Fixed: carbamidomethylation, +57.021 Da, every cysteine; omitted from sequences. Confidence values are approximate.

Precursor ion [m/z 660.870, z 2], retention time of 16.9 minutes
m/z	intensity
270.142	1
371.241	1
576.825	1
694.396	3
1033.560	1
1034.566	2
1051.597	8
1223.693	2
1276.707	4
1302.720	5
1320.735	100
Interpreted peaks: 371.241 y3, 1051.597 y10, 576.825 y11²⁺, 1223.693 y12, 270.142 b3, 694.396 y6-NH3, 1034.566 y10-NH3, 1320.735 p
Proposed sequence: PATPAATPSRPVR (90%)
Modifications: none; Calculated mass: 1319.7310 Da; Share of listed intensity explained: 92%; Bonds covered: 4 of 12; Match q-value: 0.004; Protein match: Cell division protein DipM (dipM, A0A0H3C9Q9); Species: Caulobacter vibrioides; Order not fixed by the main ion series: P4-R10, P11-R13

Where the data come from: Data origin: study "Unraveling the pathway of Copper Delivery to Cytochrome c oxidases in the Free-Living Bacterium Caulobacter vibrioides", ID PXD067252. Organism of origin: Caulobacter vibrioides NA1000. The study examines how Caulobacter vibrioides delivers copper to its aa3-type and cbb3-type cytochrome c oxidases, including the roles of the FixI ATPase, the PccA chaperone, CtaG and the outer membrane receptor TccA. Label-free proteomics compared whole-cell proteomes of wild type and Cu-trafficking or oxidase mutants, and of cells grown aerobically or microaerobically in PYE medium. Sample conditions: strain: NA1000; material: whole cells. Enzyme used for proteolysis: trypsin. Analysis was carried out on timsTOF Pro.